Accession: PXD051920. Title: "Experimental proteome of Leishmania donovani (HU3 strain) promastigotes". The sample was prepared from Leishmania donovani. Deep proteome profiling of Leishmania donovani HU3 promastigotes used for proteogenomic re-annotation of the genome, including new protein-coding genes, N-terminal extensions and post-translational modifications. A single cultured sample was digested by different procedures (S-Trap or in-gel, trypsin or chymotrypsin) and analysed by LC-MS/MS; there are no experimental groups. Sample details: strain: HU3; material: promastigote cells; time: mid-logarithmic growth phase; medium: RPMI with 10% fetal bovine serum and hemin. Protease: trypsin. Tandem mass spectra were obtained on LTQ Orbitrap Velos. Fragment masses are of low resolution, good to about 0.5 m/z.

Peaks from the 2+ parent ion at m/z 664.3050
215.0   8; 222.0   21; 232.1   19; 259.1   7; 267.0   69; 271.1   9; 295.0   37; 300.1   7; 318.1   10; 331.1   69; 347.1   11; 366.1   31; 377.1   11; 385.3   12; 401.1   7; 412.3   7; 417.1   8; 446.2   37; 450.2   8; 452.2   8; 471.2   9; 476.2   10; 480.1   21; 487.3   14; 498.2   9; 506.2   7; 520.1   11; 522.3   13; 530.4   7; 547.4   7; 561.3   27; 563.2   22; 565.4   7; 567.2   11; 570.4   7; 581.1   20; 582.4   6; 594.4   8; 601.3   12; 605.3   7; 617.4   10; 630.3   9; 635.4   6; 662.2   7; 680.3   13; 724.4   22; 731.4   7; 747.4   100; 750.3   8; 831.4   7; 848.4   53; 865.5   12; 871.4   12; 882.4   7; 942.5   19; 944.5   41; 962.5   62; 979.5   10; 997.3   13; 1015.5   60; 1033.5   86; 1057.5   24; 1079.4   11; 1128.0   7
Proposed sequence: MYANTVSDDVGR [high]
PTMs: none
Mass error: +6.0 ppm
Backbone bonds with an ion: 9 of 11
Observed mass: 1326.595 Da
Peaks accounted for: y(2)-NH3 (215.0), y(2) (232.1), a(2) (267.0), b(2) (295.0), y(3) (331.1), b(3) (366.1), y(4) (446.2), a(4) (452.2), b(4) (480.1), y(5) (561.3), b(5)-H2O (563.2), b(5) (581.1), y(6)-H2O (630.3), b(6)-H2O (662.2), b(6) (680.3), y(7) (747.4), b(7)-NH3 (750.3), y(8)-NH3 (831.4), y(8) (848.4), b(8)-NH3 (865.5), b(8) (882.4), y(9) (962.5), b(9)-H2O (979.5), b(9) (997.3), y(10) (1033.5), b(10)-NH3 (1079.4)